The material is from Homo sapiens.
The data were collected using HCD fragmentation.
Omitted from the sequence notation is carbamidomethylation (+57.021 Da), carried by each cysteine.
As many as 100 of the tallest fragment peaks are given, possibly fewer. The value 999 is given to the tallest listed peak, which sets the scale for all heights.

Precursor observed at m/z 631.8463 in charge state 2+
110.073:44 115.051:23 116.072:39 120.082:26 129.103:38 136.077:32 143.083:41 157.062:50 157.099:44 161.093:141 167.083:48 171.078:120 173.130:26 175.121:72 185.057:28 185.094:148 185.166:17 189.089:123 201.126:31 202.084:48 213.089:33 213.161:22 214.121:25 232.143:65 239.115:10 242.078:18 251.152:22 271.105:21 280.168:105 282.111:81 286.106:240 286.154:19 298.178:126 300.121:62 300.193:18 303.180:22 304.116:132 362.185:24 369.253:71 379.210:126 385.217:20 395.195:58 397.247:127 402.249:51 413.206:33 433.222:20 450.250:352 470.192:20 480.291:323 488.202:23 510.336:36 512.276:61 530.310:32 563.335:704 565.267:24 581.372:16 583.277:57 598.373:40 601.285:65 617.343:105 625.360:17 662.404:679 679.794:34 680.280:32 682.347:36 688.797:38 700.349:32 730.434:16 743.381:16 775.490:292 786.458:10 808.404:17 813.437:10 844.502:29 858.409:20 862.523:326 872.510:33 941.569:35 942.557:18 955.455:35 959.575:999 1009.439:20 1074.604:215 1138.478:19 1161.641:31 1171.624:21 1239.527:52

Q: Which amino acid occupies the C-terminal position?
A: R, that is, arginine.

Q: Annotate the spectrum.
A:
175.121	y1 +R
232.143	y2 +G
379.210	y3 +F
450.250	y4 +A
563.335	y5 +I
662.404	y6 +V
775.490	y7 +L
862.523	y8 +S
959.575	y9 +P
480.291	y9++
1074.604	y10 +D
1161.641	y11 +S
189.089	b2 +TS
304.116	b3 +D
488.202	b5 +PS
601.285	b6 +L
813.437	b8 +VI
362.185	y3-NH3
433.222	y4-NH3
941.569	y9-H2O
942.557	y9-NH3
171.078	b2-H2O
286.106	b3-H2O
470.192	b5-H2O
583.277	b6-H2O
682.347	b7-H2O
161.093	a2
157.099	internal PS-CO
167.083	internal PS-H2O
173.130	internal SL-CO
185.094	internal PS
185.166	internal LV-CO
201.126	internal SL
213.089	internal DP
213.161	internal LV
280.168	internal PSL-H2O
282.111	internal SDP-H2O
298.178	internal PSL
300.121	internal SDP
300.193	internal SLV
397.247	internal PSLV
413.206	internal DPSL
510.336	internal PSLVI
581.372	internal PSLVIA
120.082	imm(F)

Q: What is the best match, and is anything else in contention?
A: TSDPSLVIAFGR (99%)

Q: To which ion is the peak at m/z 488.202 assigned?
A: At m/z 488.202 the ion is b5, which denotes the first 5 residues (TSDPS), charge 1+.

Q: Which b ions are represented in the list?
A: b2, b3, b5, b6 and b8.